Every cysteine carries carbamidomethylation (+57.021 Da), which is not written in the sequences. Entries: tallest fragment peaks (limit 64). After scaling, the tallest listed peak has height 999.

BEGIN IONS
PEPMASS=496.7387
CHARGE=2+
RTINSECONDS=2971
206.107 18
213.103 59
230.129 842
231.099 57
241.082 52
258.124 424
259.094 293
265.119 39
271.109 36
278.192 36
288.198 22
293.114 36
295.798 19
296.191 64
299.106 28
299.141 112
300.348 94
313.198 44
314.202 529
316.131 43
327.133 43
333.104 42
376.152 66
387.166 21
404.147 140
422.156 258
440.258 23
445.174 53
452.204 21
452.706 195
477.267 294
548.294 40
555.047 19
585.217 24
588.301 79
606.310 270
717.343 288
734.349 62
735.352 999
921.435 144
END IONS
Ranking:
1. AWEEYYK[+4.0251] (confidence 99%)
Bonds covered: 5 of 6 | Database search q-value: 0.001 | Precursor neutral mass: 991.463 Da | Order not shown by the fragments: Y6-K7
Assigned peaks: 230.129 [a2]; 231.099 [EE-CO internal]; 241.082 [EE-H2O internal]; 258.124 [b2]; 259.094 [EE internal]; 265.119 [EY-CO internal]; 293.114 [EY internal]; 296.191 [y2-H2O]; 299.141 [YY-CO internal]; 314.202 [y2]; 316.131 [WE internal]; 327.133 [YY internal]; 387.166 [b3]; 404.147 [EEY-H2O internal]; 422.156 [EEY internal]; 445.174 [WEE internal]; 452.706 [y6-NH3++]; 477.267 [y3]; 585.217 [EEYY internal]; 588.301 [y4-H2O]; 606.310 [y4]; 717.343 [y5-H2O]; 735.352 [y5]; 921.435 [y6]

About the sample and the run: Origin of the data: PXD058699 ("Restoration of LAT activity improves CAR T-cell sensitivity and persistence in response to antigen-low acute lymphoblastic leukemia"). Organism: Homo sapiens. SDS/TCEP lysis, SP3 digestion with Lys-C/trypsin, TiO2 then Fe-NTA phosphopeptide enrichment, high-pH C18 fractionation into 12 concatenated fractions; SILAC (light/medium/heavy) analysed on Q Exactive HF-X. Sample details: strain: Jurkat (CD22BBz CAR clone) co-incubated with NALM6; material: cells; time: 15 min co-incubation; extract: phosphopeptides (TiO2 and Fe-NTA enrichment); fraction: high pH fraction 11. The proteins underwent trypsin digestion. These are HCD spectra acquired on Q Exactive HF-X.